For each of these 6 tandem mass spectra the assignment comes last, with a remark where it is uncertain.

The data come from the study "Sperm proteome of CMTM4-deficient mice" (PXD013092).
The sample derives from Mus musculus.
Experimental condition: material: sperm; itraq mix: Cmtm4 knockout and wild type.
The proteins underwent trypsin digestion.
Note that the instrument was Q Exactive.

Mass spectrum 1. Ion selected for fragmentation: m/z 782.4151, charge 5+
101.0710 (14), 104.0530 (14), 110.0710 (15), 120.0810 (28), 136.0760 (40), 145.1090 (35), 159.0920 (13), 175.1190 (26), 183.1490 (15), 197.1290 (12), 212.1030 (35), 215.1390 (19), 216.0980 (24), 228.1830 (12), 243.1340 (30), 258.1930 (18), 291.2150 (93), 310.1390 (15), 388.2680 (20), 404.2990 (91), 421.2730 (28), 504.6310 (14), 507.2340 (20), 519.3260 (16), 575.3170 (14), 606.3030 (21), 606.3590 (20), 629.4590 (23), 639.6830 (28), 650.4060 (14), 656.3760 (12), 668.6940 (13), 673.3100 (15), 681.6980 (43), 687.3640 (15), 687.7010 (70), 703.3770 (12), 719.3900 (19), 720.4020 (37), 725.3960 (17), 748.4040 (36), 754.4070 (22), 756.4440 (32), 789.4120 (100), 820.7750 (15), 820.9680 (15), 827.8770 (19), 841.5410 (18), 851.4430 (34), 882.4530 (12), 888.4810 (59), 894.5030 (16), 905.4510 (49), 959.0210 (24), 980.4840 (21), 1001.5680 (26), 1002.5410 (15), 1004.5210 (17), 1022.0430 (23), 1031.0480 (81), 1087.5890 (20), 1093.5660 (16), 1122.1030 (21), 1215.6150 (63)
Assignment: (itraq4)-IVK(itraq4)PN(deam)GEK(itraq4)PDEFESGISQALLELEMNSDLK(itraq4) - 98%
Chemical formula: C161[13C]12H283N39[15N]4O56S; Protein's organism: Mus musculus; Precursor neutral mass: 3907.039 Da
Fragment annotation:
101.0710 14 imm. Q
104.0530 14 imm. M
110.0710 15 unknown
120.0810 28 imm. F
136.0760 40 unknown
145.1090 35 cleaved tag
159.0920 13 unknown
175.1190 26 unknown
183.1490 15 unknown
197.1290 12 unknown
212.1030 35 unknown
215.1390 19 int LE-CO
216.0980 24 int SQ
228.1830 12 unknown
243.1340 30 int LE
258.1930 18 b1+
291.2150 93 y1+
310.1390 15 unknown
388.2680 20 unknown
404.2990 91 y2+
421.2730 28 b5++
504.6310 14 b10+++
507.2340 20 unknown
519.3260 16 y3+
575.3170 14 unknown
606.3030 21 unknown
606.3590 20 y4+
629.4590 23 b3+
639.6830 28 b13+++
650.4060 14 b8++
656.3760 12 unknown
668.6940 13 b14+++
673.3100 15 unknown
681.6980 43 unknown
687.3640 15 unknown
687.7010 70 b15+++
703.3770 12 y5-NH3+
719.3900 19 unknown
720.4020 37 y5+
725.3960 17 b16+++
748.4040 36 unknown
754.4070 22 b17+++
756.4440 32 b10++
789.4120 100 unknown
820.7750 15 b19+++
820.9680 15 b11++
827.8770 19 unknown
841.5410 18 b5+
851.4430 34 y6+
882.4530 12 unknown
888.4810 59 unknown
894.5030 16 b12++
905.4510 49 unknown
959.0210 24 b13++
980.4840 21 y7+
1001.5680 26 unknown
1002.5410 15 b14++
1004.5210 17 unknown
1022.0430 23 b15-H2O++
1031.0480 81 b15++
1087.5890 20 b16++
1093.5660 16 y8+
1122.1030 21 b17-H2O++
1215.6150 63 unknown

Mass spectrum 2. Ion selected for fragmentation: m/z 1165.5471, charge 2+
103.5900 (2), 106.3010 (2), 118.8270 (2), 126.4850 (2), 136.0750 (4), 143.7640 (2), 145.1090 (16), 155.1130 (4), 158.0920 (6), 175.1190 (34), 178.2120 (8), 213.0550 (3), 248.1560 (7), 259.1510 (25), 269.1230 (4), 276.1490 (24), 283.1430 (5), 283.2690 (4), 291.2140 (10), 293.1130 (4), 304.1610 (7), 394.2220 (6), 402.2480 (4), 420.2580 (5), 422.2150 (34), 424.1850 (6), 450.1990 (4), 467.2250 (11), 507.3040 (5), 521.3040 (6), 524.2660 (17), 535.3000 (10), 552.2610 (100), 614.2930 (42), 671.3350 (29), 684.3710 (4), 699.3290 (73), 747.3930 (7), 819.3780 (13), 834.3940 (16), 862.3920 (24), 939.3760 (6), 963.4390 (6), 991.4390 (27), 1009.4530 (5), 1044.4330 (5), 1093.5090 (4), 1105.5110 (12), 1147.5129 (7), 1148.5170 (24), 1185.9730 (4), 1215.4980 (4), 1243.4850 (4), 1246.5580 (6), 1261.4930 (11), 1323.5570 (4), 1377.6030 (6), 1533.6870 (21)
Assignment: unidentified
Precursor neutral mass: 2329.080 Da

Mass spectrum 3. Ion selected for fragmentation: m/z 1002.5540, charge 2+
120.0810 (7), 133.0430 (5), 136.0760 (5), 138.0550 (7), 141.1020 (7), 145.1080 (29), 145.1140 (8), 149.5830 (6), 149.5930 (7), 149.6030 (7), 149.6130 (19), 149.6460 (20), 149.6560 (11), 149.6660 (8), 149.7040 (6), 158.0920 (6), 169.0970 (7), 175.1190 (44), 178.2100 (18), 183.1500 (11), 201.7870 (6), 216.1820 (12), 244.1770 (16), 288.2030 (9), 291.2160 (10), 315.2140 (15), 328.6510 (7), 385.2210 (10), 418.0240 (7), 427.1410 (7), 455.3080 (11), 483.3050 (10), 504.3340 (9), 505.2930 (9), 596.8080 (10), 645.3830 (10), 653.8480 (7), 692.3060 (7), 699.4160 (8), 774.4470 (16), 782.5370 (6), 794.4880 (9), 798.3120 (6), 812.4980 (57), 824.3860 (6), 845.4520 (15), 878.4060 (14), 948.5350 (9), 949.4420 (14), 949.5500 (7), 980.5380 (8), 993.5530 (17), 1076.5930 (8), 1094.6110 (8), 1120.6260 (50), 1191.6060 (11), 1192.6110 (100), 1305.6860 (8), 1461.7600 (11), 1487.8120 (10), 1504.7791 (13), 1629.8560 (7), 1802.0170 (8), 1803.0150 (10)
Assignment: (itraq4)-VAPAPAGVFTDIPISNIR, carrying a sodium ion in place of a proton (+21.982 Da) at an undetermined site - 40%
Precursor neutral mass: 2003.093 Da
Fragment annotation:
120.0810 7 imm. F
133.0430 5 unknown
136.0760 5 unknown
138.0550 7 unknown
141.1020 7 int AP-CO
145.1080 29 cleaved tag
145.1140 8 unknown
149.5830 6 unknown
149.5930 7 unknown
149.6030 7 unknown
149.6130 19 unknown
149.6460 20 unknown
149.6560 11 unknown
149.6660 8 unknown
149.7040 6 unknown
158.0920 6 y1-NH3+
169.0970 7 int AP
175.1190 44 y1+
178.2100 18 unknown
183.1500 11 unknown
201.7870 6 unknown
216.1820 12 a1+
244.1770 16 b1+
288.2030 9 y2+
291.2160 10 unknown
315.2140 15 b2+
328.6510 7 unknown
385.2210 10 y3-NH3+
418.0240 7 unknown
427.1410 7 unknown
455.3080 11 a4+
483.3050 10 b4+
504.3340 9 unknown
505.2930 9 unknown
596.8080 10 unknown
645.3830 10 unknown
653.8480 7 unknown
692.3060 7 unknown
699.4160 8 y6+
774.4470 16 unknown
782.5370 6 unknown
794.4880 9 y7-H2O+
798.3120 6 unknown
812.4980 57 y7+
824.3860 6 unknown
845.4520 15 y16++
878.4060 14 unknown
948.5350 9 unknown
949.4420 14 unknown
949.5500 7 unknown
980.5380 8 unknown
993.5530 17 precursor-H2O++
1076.5930 8 unknown
1094.6110 8 unknown
1120.6260 50 unknown
1191.6060 11 unknown
1192.6110 100 b11+
1305.6860 8 b12+
1461.7600 11 unknown
1487.8120 10 unknown
1504.7791 13 y14-NH3+
1629.8560 7 unknown
1802.0170 8 unknown
1803.0150 10 unknown

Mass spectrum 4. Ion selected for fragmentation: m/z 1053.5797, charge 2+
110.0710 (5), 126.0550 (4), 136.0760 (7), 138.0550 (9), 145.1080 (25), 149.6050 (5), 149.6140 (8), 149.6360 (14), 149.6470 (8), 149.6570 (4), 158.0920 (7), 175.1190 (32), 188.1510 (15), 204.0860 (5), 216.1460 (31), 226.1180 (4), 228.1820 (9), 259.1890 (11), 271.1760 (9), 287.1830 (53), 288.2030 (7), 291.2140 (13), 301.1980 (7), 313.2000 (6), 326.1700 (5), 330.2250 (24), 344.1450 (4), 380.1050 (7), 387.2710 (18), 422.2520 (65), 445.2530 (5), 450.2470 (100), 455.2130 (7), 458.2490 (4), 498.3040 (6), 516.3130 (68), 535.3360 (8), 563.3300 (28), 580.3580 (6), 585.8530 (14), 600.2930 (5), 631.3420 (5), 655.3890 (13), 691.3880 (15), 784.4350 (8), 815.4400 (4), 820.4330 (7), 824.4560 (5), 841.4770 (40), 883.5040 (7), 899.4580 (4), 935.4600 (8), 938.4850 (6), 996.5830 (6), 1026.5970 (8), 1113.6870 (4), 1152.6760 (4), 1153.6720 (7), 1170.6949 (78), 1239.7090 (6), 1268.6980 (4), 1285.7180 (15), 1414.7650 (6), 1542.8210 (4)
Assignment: (itraq4)-AAYLQEN(deam)GK(itraq4)PLDEVLR via the M+1 peak - 90%
Chemical formula: C88[13C]6H153N23[15N]2O29; Protein's organism: Mus musculus; Precursor neutral mass: 2105.145 Da (M+1 peak)
Fragment annotation:
110.0710 5 unknown
126.0550 4 unknown
136.0760 7 imm. Y
138.0550 9 unknown
145.1080 25 cleaved tag
149.6050 5 unknown
149.6140 8 unknown
149.6360 14 unknown
149.6470 8 unknown
149.6570 4 unknown
158.0920 7 y1-NH3+
175.1190 32 y1+
188.1510 15 a1+
204.0860 5 unknown
216.1460 31 b1+
226.1180 4 unknown
228.1820 9 unknown
259.1890 11 a2+
271.1760 9 y2-NH3+
287.1830 53 b2+
288.2030 7 y2+
291.2140 13 unknown
301.1980 7 unknown
313.2000 6 unknown
326.1700 5 int PLD
330.2250 24 int GK(itraq4)
344.1450 4 int DEV
380.1050 7 unknown
387.2710 18 y3+
422.2520 65 a3+
445.2530 5 int N(deam)GK(itraq4)
450.2470 100 b3+
455.2130 7 int PLDE
458.2490 4 unknown
498.3040 6 y4-H2O+
516.3130 68 y4+
535.3360 8 a4+
563.3300 28 b4+
580.3580 6 unknown
585.8530 14 y9++
600.2930 5 unknown
631.3420 5 y5+
655.3890 13 unknown
691.3880 15 b5+
784.4350 8 unknown
815.4400 4 unknown
820.4330 7 b6+
824.4560 5 y7-NH3+
841.4770 40 y7+
883.5040 7 unknown
899.4580 4 unknown
935.4600 8 b7+
938.4850 6 unknown
996.5830 6 unknown
1026.5970 8 unknown
1113.6870 4 unknown
1152.6760 4 y9-H2O+
1153.6720 7 y9-NH3+
1170.6949 78 y9+
1239.7090 6 unknown
1268.6980 4 y10-NH3+
1285.7180 15 y10+
1414.7650 6 y11+
1542.8210 4 y12+

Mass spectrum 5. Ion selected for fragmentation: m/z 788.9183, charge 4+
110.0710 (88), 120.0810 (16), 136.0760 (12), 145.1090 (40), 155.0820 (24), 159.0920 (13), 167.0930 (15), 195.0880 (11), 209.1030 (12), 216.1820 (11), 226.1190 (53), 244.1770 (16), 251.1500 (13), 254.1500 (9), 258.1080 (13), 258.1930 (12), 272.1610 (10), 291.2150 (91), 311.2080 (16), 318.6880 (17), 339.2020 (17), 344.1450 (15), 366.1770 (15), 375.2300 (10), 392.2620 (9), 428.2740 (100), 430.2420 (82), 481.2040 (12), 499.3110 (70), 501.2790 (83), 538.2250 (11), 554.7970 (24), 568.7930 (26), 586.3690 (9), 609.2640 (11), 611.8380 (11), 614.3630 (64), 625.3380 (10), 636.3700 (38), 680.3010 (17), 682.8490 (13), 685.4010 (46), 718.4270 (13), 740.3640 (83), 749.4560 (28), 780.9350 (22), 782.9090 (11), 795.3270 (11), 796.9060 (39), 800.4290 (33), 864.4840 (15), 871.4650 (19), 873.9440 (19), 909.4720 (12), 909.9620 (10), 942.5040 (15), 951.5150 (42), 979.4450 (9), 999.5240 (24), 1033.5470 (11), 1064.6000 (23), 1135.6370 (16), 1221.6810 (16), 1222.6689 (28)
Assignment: (itraq4)-VADALAN(deam)AAGHLDDLPGALSALSDLHAHK(itraq4) - 99%
Chemical formula: C132[13C]6H222N38[15N]2O44; Precursor neutral mass: 3151.644 Da
Fragment annotation:
110.0710 88 imm. H
120.0810 16 unknown
136.0760 12 unknown
145.1090 40 cleaved tag
155.0820 24 int PG
159.0920 13 unknown
167.0930 15 int GH-CO
195.0880 11 int GH
209.1030 12 int HA
216.1820 11 a1+
226.1190 53 int PGA
244.1770 16 b1+
251.1500 13 int HL
254.1500 9 int ALS-H2O
258.1080 13 int ADA
258.1930 12 unknown
272.1610 10 int ALS
291.2150 91 y1+
311.2080 16 unknown
318.6880 17 y4++
339.2020 17 int LPGA
344.1450 15 int LDD
366.1770 15 int HLD
375.2300 10 y5++
392.2620 9 unknown
428.2740 100 y2+
430.2420 82 b3+
481.2040 12 int HLDD
499.3110 70 y3+
501.2790 83 b4+
538.2250 11 unknown
554.7970 24 unknown
568.7930 26 b11++
586.3690 9 a5+
609.2640 11 unknown
611.8380 11 y10++
614.3630 64 b5+
625.3380 10 b12++
636.3700 38 y4+
680.3010 17 unknown
682.8490 13 b13++
685.4010 46 b6+
718.4270 13 unknown
740.3640 83 b14++
749.4560 28 y5+
780.9350 22 y14++
782.9090 11 unknown
795.3270 11 unknown
796.9060 39 b15++
800.4290 33 b7+
864.4840 15 y6+
871.4650 19 b8+
873.9440 19 b17++
909.4720 12 unknown
909.9620 10 unknown
942.5040 15 b9+
951.5150 42 y7+
979.4450 9 unknown
999.5240 24 b10+
1033.5470 11 unknown
1064.6000 23 y8+
1135.6370 16 y9+
1221.6810 16 unknown
1222.6689 28 y10+

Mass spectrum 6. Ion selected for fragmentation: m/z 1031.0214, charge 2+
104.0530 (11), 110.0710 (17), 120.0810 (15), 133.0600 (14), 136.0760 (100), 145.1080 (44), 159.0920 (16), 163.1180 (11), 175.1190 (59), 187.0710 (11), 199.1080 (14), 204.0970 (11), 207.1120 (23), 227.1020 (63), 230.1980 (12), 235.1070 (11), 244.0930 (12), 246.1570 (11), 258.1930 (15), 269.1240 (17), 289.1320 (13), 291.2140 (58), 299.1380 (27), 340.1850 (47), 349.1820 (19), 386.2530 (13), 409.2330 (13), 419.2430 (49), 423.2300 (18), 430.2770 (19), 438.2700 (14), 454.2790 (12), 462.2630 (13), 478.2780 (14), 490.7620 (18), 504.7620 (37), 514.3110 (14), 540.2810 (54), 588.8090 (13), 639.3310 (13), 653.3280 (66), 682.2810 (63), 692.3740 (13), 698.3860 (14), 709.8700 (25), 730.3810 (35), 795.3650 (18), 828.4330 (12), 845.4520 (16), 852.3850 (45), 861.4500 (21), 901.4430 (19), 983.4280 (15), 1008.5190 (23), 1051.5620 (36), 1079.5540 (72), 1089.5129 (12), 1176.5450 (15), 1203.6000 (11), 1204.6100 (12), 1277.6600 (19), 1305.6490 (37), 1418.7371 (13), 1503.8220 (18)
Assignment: (itraq4)-LQQTQN(deam)QVDEVVDIMR - 65% or (itraq4)-LQQTQ(deam)NQVDEVVDIMR - 5%
The peaks do not settle the modification site.
Precursor neutral mass: 2060.028 Da
Fragment annotation (top candidate):
104.0530 11 imm. M
110.0710 17 unknown
120.0810 15 unknown
133.0600 14 unknown
136.0760 100 unknown
145.1080 44 cleaved tag
159.0920 16 unknown
163.1180 11 unknown
175.1190 59 y1+
187.0710 11 unknown
199.1080 14 unknown
204.0970 11 unknown
207.1120 23 unknown
227.1020 63 unknown
230.1980 12 a1+
235.1070 11 unknown
244.0930 12 unknown
246.1570 11 unknown
258.1930 15 b1+
269.1240 17 unknown
289.1320 13 y2-NH3+
291.2140 58 unknown
299.1380 27 unknown
340.1850 47 unknown
349.1820 19 unknown
386.2530 13 b2+
409.2330 13 unknown
419.2430 49 y3+
423.2300 18 unknown
430.2770 19 unknown
438.2700 14 unknown
454.2790 12 unknown
462.2630 13 unknown
478.2780 14 unknown
490.7620 18 unknown
504.7620 37 unknown
514.3110 14 b3+
540.2810 54 unknown
588.8090 13 unknown
639.3310 13 unknown
653.3280 66 unknown
682.2810 63 unknown
692.3740 13 unknown
698.3860 14 unknown
709.8700 25 unknown
730.3810 35 unknown
795.3650 18 unknown
828.4330 12 unknown
845.4520 16 unknown
852.3850 45 unknown
861.4500 21 y7+
901.4430 19 unknown
983.4280 15 unknown
1008.5190 23 unknown
1051.5620 36 unknown
1079.5540 72 unknown
1089.5129 12 unknown
1176.5450 15 unknown
1203.6000 11 y10+
1204.6100 12 y10+ iso1
1277.6600 19 unknown
1305.6490 37 unknown
1418.7371 13 unknown
1503.8220 18 unknown